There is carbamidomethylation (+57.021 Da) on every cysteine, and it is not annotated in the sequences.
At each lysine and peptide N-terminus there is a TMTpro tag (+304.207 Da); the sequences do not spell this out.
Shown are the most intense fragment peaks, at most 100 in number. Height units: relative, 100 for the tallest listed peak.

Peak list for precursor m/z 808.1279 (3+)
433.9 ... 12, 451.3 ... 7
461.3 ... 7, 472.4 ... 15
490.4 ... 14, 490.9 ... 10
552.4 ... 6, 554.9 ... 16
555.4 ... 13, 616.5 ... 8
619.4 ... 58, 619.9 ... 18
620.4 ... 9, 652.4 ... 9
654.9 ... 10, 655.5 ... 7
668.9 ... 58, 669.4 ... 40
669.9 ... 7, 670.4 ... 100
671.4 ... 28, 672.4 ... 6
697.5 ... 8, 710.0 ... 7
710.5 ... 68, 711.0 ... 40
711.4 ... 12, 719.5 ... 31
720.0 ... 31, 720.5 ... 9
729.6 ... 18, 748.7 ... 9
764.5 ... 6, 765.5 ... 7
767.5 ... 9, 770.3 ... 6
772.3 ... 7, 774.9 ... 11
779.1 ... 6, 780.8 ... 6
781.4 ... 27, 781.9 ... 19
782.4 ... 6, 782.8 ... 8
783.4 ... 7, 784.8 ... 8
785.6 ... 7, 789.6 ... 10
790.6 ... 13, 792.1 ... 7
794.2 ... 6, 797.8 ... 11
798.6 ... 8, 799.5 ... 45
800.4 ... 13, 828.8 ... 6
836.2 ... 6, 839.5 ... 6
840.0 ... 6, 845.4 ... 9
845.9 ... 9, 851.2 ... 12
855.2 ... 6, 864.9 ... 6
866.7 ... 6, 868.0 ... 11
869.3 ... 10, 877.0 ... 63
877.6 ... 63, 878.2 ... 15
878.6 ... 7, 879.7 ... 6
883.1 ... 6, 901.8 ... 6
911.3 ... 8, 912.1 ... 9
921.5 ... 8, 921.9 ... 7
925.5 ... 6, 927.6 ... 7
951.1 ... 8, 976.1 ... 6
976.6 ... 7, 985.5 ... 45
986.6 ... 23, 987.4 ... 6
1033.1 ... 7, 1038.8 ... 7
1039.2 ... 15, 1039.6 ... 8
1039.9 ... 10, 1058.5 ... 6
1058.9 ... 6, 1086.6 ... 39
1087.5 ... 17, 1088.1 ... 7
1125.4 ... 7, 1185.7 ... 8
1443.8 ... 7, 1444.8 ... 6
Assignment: LVVLHLEEVTWEPTPSLR
Posterior probability: 99%
Chemical formula: C106[13C]7H181N25[15N]2O31 | Mass error: +1.1 ppm | Protein match: Muellerian-inhibiting factor (AMH, A0A5F8A0I7) | Protein positions: 130-147 | Measured neutral mass: 2421.362 Da | Stretches of unproven order: L1-V3, P15-R18
What each peak is: 670.4 -> y6, 710.5 -> b10-H2O 2+, 877.0 -> b12 2+, 619.4 -> b8 2+, 668.9 -> b9 2+, 799.5 -> y7, 985.5 -> y8, 1086.6 -> y9, 719.5 -> b10 2+, 671.4 -> y6 isotope, 781.4 -> y7-H2O, 986.6 -> y8 isotope, 729.6 -> b4, 1087.5 -> y9 isotope, 554.9 -> b7 2+, 472.4 -> y4, 490.4 -> b6 2+, 800.4 -> y7 isotope, 433.9 -> b5 2+, 868.0 -> b12-H2O 2+, 652.4 -> y6-H2O, 1185.7 -> y10, 616.5 -> b3, 1443.8 -> y12, 779.1 -> y13 2+, 866.7 -> b5, 1444.8 -> y12 isotope, 925.5 -> b13 2+, 976.1 -> b14 2+

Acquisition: The biological material was derived from Macaca mulatta. Conditions of this sample: run type: fraction series; material: seminal fluid; mixed conditions: pre-THC, moderate THC, heavy THC and post-discontinuation samples plus pooled reference. Enzymatic digestion was performed using trypsin. Data were collected on Orbitrap Fusion. Expect fragment mass errors of up to 0.5 m/z.